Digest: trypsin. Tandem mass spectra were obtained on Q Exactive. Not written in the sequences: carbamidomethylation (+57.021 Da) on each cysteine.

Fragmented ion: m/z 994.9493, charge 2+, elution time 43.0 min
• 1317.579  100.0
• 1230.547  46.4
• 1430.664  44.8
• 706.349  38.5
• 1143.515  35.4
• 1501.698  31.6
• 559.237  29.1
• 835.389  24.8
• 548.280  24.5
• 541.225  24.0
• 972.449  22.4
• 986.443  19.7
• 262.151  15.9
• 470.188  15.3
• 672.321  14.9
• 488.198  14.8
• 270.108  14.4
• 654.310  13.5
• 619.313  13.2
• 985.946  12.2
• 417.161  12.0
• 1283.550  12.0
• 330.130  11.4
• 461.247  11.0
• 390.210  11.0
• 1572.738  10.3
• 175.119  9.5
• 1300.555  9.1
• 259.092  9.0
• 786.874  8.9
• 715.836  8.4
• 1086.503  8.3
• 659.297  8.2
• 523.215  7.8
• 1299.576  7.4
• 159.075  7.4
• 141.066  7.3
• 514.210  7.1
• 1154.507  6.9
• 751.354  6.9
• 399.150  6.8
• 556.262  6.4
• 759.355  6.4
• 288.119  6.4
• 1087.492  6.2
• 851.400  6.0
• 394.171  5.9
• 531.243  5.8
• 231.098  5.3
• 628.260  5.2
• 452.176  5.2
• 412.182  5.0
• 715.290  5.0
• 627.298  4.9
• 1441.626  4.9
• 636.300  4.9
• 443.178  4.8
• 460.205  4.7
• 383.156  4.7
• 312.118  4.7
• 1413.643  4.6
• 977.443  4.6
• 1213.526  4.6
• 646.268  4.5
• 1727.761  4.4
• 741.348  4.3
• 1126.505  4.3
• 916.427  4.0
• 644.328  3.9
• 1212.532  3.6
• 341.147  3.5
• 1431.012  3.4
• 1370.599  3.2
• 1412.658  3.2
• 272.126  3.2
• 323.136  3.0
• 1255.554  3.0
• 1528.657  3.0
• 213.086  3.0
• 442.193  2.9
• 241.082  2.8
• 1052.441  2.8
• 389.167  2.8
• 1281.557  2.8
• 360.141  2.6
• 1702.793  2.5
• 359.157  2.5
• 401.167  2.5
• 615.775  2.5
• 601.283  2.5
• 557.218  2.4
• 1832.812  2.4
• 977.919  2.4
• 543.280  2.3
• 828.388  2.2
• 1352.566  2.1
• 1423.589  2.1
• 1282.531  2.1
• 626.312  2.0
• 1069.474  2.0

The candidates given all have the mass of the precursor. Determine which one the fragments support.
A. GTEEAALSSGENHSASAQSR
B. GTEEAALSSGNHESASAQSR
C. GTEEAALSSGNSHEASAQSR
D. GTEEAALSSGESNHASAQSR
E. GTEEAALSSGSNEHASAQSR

(B)
The b and y ion matches total 32 for A, 35 for B, 31 for C, 30 for D and 30 for E.

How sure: 0.99
Identified fragments:
mz,ion
175.119,y1
262.151,y2
390.210,y3
461.247,y4
548.280,y5
619.313,y6
706.349,y7
835.389,y8
972.449,y9
1086.503,y10
1143.515,y11
1230.547,y12
615.775,y12++
1317.579,y13
659.297,y13++
1430.664,y14
715.836,y14++
1501.698,y15
751.354,y15++
1572.738,y16
786.874,y16++
851.400,y17++
159.075,b2
288.119,b3
417.161,b4
488.198,b5
559.237,b6
672.321,b7
759.355,b8
1154.507,b12
1283.550,b13
1370.599,b14
1441.626,b15
1528.657,b16
1727.761,b18
1069.474,y10-NH3
1212.532,y12-H2O
1213.526,y12-NH3
1299.576,y13-H2O
1300.555,y13-NH3
1412.658,y14-H2O
1413.643,y14-NH3
141.066,b2-H2O
270.108,b3-H2O
399.150,b4-H2O
470.188,b5-H2O
541.225,b6-H2O
654.310,b7-H2O
741.348,b8-H2O
1352.566,b14-H2O
389.167,a4
460.205,a5
531.243,a6
644.328,a7
1255.554,a13
985.946,precursor-H2O++
986.443,precursor-NH3++
213.086,int TE-H2O
231.098,int TE
241.082,int EE-H2O
259.092,int EE
272.126,int EAA
312.118,int EEA-H2O
330.130,int EEA
360.141,int TEE
401.167,int EEAA